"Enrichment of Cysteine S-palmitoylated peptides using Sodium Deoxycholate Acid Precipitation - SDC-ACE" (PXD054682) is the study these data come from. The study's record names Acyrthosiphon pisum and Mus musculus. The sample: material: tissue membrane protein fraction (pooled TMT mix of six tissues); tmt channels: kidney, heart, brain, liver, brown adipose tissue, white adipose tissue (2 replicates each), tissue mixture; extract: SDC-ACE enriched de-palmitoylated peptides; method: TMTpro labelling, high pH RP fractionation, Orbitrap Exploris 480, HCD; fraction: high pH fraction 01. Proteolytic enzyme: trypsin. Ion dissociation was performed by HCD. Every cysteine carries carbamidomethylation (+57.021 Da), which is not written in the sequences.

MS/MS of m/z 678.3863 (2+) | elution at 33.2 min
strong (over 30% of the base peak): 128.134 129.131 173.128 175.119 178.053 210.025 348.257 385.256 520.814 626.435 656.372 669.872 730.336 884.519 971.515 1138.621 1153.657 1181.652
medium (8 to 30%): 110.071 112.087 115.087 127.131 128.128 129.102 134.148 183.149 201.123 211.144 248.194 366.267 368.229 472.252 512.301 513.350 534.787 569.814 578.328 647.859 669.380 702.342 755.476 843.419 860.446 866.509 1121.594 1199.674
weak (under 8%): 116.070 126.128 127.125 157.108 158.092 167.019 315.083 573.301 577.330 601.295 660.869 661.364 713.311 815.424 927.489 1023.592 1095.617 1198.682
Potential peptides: {"TVDREELKPIR": 0.99}
Modifications: none
Chemical formula: C58H102N18O19
Theoretical neutral mass: 1354.7569 Da
Precursor error: +0.9 ppm
Explained intensity: 66%
Cleavages seen: 9 of 10
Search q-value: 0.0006
Order taken from the database: T1-V2
Fragment matches:
175.119,y1
385.256,y3
513.350,y4
626.435,y5
755.476,y6
884.519,y7
520.814,y8++
578.328,y9++
201.123,b2
472.252,b4
601.295,b5
730.336,b6
843.419,b7
971.515,b8
534.787,b9++
1181.652,b10
157.108,y1-H2O
158.092,y1-NH3
368.229,y3-NH3
866.509,y7-H2O
1023.592,y8-NH3
512.301,y8-NH3++
1138.621,y9-NH3
569.814,y9-NH3++
713.311,b6-NH3
173.128,a2
573.301,a5
702.342,a6
815.424,a7
1153.657,a10
669.380,p-H2O++
669.872,p-NH3++
183.149,internal PI-CO
211.144,internal PI
112.087,immonium R-NH3